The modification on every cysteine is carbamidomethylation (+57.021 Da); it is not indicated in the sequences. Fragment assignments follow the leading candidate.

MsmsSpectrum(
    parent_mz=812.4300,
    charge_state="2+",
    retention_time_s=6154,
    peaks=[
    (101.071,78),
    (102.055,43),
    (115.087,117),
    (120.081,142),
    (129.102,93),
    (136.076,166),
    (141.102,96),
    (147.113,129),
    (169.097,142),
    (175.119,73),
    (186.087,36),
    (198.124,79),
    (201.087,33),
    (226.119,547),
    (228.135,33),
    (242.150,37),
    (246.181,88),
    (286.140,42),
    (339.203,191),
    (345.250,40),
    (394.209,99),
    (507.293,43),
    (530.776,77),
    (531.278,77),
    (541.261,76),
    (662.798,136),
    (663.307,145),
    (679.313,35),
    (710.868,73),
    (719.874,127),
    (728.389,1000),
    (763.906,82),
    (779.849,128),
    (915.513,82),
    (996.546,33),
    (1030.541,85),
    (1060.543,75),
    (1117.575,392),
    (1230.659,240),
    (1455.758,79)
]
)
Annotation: 728.389: y13 2+ | 226.119: int PQ | 1117.575: y10 | 1230.659: y11 | 339.203: int PQI | 169.097: b2 | 147.113: y1 | 719.874: y13-NH3 2+ | 394.209: b4 | 141.102: a2 | 129.102: y1-H2O | 246.181: y2 | 1030.541: y9 | 763.906: y14 2+ | 915.513: y8 | 198.124: int PQ-CO | 1455.758: y13 | 101.071: Q immonium | 541.261: int PQISD | 102.055: E immonium | 507.293: b5 | 345.250: y3 | 242.150: int QI | 201.087: int AE
Assignment: PAPQISDAELQEVVK
How sure: 0.99
Calculated monoisotopic mass: 1622.8516 Da
Cleavages seen: 9 of 14
Taxon: Homo sapiens

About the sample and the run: The biological material was derived from Homo sapiens. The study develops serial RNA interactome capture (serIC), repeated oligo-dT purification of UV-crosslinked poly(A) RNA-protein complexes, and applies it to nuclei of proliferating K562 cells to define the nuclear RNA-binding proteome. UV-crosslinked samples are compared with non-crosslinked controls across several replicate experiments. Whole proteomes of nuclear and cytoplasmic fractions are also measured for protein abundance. Sample details: strain: K562; material: nuclear fraction; extract: total protein; method: nanoLC-MS/MS Q Exactive Plus, data-dependent. Peptide fragmentation: HCD.